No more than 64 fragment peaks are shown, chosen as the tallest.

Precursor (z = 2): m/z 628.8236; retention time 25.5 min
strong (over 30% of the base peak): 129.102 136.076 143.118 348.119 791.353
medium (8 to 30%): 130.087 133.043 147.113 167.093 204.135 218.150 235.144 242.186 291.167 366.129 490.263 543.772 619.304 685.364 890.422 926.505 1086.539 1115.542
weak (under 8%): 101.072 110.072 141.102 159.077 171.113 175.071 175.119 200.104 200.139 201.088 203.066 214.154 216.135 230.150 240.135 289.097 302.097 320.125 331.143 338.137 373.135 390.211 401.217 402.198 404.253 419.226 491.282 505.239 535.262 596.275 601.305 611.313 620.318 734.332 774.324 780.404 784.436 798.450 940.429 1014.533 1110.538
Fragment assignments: y1 = 147.113; y2 = 218.150; y4 = 404.253; y5 = 491.282; y6 = 685.364; y7 = 798.450; y9 = 926.505; y10 = 1086.539; y10++ = 543.772; b2 = 171.113; b3 = 331.143; b9 = 940.429; b11 = 1110.538; y1-H2O = 129.102; y1-NH3 = 130.087; y2-H2O = 200.139; y10-NH3++ = 535.262; a2 = 143.118; int(C(+57.02)GA) = 289.097; immonium H = 110.072; immonium C(cam) = 133.043
Candidate sequences:
1) GLC(+57.02)GAIH(+57.02)SSVAK	fairly confident
PTMs: carbamidomethylation on C3 and carbamidomethylation on H7
Elemental formula: C52H89N17O17S
Calculated mass: 1255.6343 Da
Error: -1.3 ppm
Matched intensity: 36%
Bond coverage: 9 of 11
Precursor neutral mass: 1255.633 Da

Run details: The material is from Equus caballus. Sample conditions: material: embryo (conceptus). Digestion of the proteins employed trypsin. Fragmentation by HCD; spectra measured on Q Exactive HF.